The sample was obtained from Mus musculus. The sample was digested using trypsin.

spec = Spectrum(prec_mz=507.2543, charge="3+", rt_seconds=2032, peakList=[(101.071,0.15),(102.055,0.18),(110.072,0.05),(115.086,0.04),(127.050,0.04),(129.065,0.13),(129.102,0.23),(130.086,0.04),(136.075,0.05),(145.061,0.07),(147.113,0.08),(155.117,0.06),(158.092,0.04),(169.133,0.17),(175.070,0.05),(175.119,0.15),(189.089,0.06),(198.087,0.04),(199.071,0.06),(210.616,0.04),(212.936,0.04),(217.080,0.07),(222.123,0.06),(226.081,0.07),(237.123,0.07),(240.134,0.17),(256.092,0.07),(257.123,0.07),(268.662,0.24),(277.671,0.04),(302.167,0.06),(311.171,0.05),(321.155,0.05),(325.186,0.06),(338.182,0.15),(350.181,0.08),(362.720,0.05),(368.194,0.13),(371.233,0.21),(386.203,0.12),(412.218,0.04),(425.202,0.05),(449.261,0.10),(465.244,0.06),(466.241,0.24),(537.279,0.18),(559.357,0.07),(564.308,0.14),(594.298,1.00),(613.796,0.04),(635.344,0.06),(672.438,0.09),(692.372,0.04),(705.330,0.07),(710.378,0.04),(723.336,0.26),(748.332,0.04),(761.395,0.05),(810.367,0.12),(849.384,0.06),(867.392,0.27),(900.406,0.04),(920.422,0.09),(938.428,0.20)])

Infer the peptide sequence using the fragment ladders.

Taking the precursor at m/z 507.2543 with its charge of 3+, we get a neutral mass of 1518.741 Da.

y series, read from the C-terminus, beginning at water plus a proton (19.018):
y1 175.119: +156.101 = R
y2 338.182: +163.063 = Y
y3 466.241: +128.059 = Q
y4 537.279: +71.038 = A
y5 594.298: +57.019 = G
y6 723.336: +129.038 = E
y7 810.367: +87.031 = S
y8 867.392: +57.025 = G
y9 938.428: +71.036 = A
Mass difference, last y ion to MH+: 581.32 = an unresolved gap

b ladder, starting at 1.007 for a proton, read from the N-terminus:
b(n) 386.203: +385.196 = an unresolved gap
b(n) 710.378: +324.175 = an unresolved gap

Across the two ladders, b 386.203 to the complement of y 938.428: 196.12 = a gap consistent with P + V

Partial sequence: [gap 385.196][gap 196.12]AGSEGAQYR.

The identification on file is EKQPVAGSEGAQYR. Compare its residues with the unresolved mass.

385.196 = EKQ (calculated 385.196)
196.12 = PV (calculated 196.121)
Whole peptide: calculated 1518.743 Da, measured 1518.741.

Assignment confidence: very high, 99%
Identified fragments:
y5 594.30
y8 867.39
y6 723.34
y3 466.24
y9 938.43
a1 102.06
y4 537.28
b2-H2O 240.13
y1 175.12
y2 338.18
immonium Q 101.07
b5-H2O 564.31
internal AG 129.07
b3-H2O 368.19
b3 386.20
y7 810.37
y9-H2O 920.42
y6-H2O 705.33
internal SE 217.08
internal GAQ 257.12
internal GS 145.06
internal SE-H2O 199.07
internal QPV 325.19
internal SE-CO 189.09
b6-H2O 635.34
y8-H2O 849.38
b4-H2O 465.24
immonium Y 136.08
y2-NH3 321.16
y8-H2O 2+ 425.20
internal GS-H2O 127.05
y1-NH3 158.09
b7 710.38
internal PVAGS 412.22
b7-H2O 692.37